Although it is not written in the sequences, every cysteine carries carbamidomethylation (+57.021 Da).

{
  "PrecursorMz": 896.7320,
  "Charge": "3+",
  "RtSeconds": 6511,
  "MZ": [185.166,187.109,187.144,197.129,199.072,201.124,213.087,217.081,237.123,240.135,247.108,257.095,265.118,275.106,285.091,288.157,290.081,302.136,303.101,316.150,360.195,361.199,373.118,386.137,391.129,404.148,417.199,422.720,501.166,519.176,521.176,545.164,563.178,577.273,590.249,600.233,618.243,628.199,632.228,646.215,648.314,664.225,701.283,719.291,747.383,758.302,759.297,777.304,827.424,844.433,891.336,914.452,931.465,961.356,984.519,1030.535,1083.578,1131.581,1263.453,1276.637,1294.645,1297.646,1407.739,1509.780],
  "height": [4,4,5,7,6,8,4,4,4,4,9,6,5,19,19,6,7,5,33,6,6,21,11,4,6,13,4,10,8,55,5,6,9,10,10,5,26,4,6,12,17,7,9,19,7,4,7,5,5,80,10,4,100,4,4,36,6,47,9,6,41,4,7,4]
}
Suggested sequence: [Acetyl]-METDVTGDCETLYTVSPVASEWR (prob. 0.85); or none of these (prob. 0.15)
Modifications: acetylation on the N-terminus
Formula: C114H174N28O43S2
Precursor error: +0.4 ppm
Share of listed intensity explained: 85%
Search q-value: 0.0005
Order taken from the database: M1-E2, G7-D8, C9-T11, S20-E21, W22-R23
Matched peaks:
931.465 y8
844.433 y7
519.176 b4
1131.581 y10
1294.645 y11
1030.535 y9
303.101 b2
618.243 b5
361.199 y2
285.091 b2-H2O
275.106 a2
719.291 b6
648.314 y5
404.148 b3
373.118 int. CET-H2O
577.273 y4
891.336 b8
422.720 y7^2
590.249 a5
1263.453 b11-H2O
701.283 b6-H2O
247.108 int. YT-H2O
201.124 int. VT
501.166 b4-H2O
1407.739 y12
290.081 int. CE
747.383 y6
197.129 int. PV
1276.637 y11-H2O
199.072 int. TD-H2O
316.150 int. TDV
288.157 int. TVS
391.129 int. CET
265.118 int. YT
600.233 b5-H2O
187.109 int. VS
417.199 int. TDVT
386.137 b3-H2O
237.123 int. YT-CO
217.081 int. TD
758.302 b7-H2O

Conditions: Sample: Bombyx mori. The sample: material: whole animal; time: egg, freshly laid (white); stage: egg. Digestion enzyme: trypsin. Instrument: Orbitrap Exploris 480; fragmentation: HCD.